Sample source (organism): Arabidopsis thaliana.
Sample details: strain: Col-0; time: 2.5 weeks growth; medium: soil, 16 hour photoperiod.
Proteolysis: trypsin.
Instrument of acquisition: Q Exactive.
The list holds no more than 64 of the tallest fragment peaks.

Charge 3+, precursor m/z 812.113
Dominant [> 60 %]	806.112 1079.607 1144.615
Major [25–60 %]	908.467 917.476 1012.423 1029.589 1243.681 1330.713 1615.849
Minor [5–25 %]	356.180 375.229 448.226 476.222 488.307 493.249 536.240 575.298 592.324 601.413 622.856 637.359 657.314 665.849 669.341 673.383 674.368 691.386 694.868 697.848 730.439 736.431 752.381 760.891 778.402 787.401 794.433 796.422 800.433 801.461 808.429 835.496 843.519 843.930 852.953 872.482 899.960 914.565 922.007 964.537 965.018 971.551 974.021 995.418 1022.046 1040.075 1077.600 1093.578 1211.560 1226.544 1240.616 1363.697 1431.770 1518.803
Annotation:
y(3) +VEK 375.229
y(4) +L 488.307
y(6) +EL 730.439
y(7) +L 843.519
y(8) +A 914.565
y(9) +D 1029.589
y(10) +D 1144.615
y(11) +V 1243.681
y(12) +S 1330.713
y(12)++ 665.849
y(13) +T 1431.770
y(14) +S 1518.803
y(15) +P 1615.849
y(15)++ 808.429
y(16)++ +K 872.482
y(17)++ +V 922.007
y(18)++ +V 971.551
y(19)++ +H 1040.075
b(4) 493.249
b(5) +V 592.324
b(6) +V 691.386
b(14)++ 760.891
b(15)++ +A 796.422
b(16)++ +L 852.953
b(17)++ +E 917.476
b(18)++ +L 974.021
b(4)-NH3 476.222
b(5)-NH3 575.298
b(6)-H2O 673.383
b(6)-NH3 674.368
b(7)-H2O 801.461
b(12)-NH3++ 637.359
b(13)-NH3++ 694.868
b(14)-NH3++ 752.381
b(15)-H2O++ 787.401
b(16)-H2O++ 843.930
b(17)-H2O++ 908.467
b(18)-H2O++ 965.018
b(19)-NH3++ 1022.046
parent-H2O+++ 806.112
Best candidate: QNLHVVKPSTSVDDALELLVEK
Reliability: 99%
Mods: none
Backbone bonds with an ion: 17 of 21
Stretches of unproven order: Q1-L3, V20-K22